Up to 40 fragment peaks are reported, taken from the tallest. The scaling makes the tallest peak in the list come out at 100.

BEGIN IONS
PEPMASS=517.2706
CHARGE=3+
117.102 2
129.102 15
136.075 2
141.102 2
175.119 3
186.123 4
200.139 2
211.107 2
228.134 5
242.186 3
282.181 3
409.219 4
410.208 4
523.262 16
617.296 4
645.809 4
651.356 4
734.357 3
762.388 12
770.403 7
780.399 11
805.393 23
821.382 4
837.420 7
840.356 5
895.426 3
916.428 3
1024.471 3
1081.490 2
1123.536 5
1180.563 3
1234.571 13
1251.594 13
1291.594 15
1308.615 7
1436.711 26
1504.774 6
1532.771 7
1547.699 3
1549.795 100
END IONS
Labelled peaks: y1 +R 175.12, y3 +SF 409.22, y4 +N 523.26, y5 +K 651.36, y6 +E 780.40, y7 +D 895.43, y8 +E 1024.47, y9 +V 1123.54, y10 +Q 1251.59, b6 770.40, y6-H2O 762.39, y10-NH3 1234.57, y10-H2O^2 617.30, b2-NH3 282.18, b2-H2O^2 141.10, precursor 1549.80
Suggested sequence: [+57.0215]-LKQVEDEKNSFR (0.45); else LKQVE[+57.0215]DEKNSFR (0.15); else LK[+57.0215]QVEDEKNSFR (0.15)
Too few site-determining ions to place the modification firmly.
Neutral mass: 1548.790 Da

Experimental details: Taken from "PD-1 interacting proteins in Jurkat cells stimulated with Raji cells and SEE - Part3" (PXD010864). Sample species: Homo sapiens. Sample details: strain: Jurkat T cells with Raji B cells; material: cell lysate; extract: Strep-Tactin affinity purification of PD-1 complexes. Digestion: trypsin. Measurements were performed with Orbitrap Fusion Lumos as the instrument. Multiply charged fragments may be listed at their singly charged m/z, since the data were charge-deconvoluted.